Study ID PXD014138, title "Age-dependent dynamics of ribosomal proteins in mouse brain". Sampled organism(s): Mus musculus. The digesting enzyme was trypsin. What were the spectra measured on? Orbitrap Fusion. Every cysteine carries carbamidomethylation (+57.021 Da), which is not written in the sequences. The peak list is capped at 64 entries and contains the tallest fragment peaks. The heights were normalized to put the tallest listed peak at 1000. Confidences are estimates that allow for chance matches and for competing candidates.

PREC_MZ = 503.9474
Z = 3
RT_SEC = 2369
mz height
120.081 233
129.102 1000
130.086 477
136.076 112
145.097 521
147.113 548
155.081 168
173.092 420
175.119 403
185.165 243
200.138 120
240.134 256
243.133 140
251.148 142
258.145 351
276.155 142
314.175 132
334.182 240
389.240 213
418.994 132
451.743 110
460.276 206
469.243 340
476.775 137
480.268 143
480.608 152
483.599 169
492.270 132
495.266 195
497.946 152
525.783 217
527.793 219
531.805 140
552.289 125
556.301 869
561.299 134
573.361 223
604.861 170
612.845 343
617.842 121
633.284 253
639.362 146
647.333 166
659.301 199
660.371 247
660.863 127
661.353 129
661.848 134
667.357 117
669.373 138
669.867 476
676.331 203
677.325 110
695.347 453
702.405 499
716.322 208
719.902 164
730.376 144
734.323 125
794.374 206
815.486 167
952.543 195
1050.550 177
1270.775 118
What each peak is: 129.10 = y1-H2O, 147.11 = y1, 145.10 = a2, 702.41 = y6, 130.09 = y1-NH3, 695.35 = b6, 173.09 = b2, 258.15 = y2-H2O, 469.24 = b8 2+, 660.37 = y11-H2O 2+, 573.36 = y5, 525.78 = b9 2+, 389.24 = y3, 460.28 = y4, 952.54 = y8, 1050.55 = b9, 604.86 = y10 2+, 155.08 = b2-H2O, 815.49 = y7, 719.90 = y12 2+, 497.95 = precursor-H2O 3+, 480.27 = y12 3+, 251.15 = int HI, 276.16 = y2, 243.13 = int IE, 531.81 = y9-H2O 2+, 669.37 = y11 2+, 476.78 = y8 2+, 561.30 = b10 2+, 660.86 = y11-NH3 2+, 552.29 = b10-H2O 2+, 617.84 = b11 2+
Hits:
  ATEKQHIELALEK - 99%
Modified residues: none | Mass error: +0.3 ppm | Share of listed intensity explained: 55% | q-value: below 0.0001 | Protein: MICOS complex subunit Mic60 (Immt, Q8CAQ8) | Taxon: Mus musculus